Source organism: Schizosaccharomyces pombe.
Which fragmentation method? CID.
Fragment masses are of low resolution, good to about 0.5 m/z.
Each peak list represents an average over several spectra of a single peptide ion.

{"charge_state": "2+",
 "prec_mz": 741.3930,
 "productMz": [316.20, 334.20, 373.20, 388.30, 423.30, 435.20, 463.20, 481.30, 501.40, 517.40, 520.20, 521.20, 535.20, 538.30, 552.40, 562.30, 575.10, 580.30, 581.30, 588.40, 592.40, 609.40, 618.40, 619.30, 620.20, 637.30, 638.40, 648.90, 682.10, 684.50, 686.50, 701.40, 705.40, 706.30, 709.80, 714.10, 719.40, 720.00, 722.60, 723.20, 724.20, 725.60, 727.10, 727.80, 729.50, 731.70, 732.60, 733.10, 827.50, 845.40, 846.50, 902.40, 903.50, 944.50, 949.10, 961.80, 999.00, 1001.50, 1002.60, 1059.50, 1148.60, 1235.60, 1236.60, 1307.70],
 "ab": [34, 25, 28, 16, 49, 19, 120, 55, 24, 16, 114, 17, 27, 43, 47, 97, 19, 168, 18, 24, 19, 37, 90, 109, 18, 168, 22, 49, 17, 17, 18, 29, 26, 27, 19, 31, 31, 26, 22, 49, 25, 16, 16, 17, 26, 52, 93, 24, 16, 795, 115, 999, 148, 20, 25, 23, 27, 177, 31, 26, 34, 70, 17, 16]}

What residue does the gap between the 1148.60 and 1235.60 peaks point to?
With a residue mass of 87.03, serine (S) matches the gap of 87.00.

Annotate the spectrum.
316.20 -> b3-H2O, 334.20 -> b3, 463.20 -> b4-H2O, 481.30 -> b4, 501.40 -> y9++, 520.20 -> y4-H2O, 538.30 -> y4, 552.40 -> a5, 562.30 -> b5-H2O, 580.30 -> b5, 581.30 -> b5 isotope, 618.40 -> y11++, 619.30 -> b6-H2O, 620.20 -> b6-H2O isotope, 637.30 -> b6, 638.40 -> b6 isotope, 732.60 -> precursor-H2O++, 845.40 -> y7, 846.50 -> y7 isotope, 902.40 -> y8, 903.50 -> y8 isotope, 944.50 -> b9, 1001.50 -> y9, 1002.60 -> y9 isotope, 1059.50 -> b10, 1148.60 -> y10, 1235.60 -> y11, 1236.60 -> y11 isotope

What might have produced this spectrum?
1. FVSFVGPPLDTFR	0.99

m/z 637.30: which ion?
The peak at m/z 637.30 is the ion b6, which here means the first 6 residues (FVSFVG), charge 1+.

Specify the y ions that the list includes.
y4, y7, y8, y9, y10 and y11.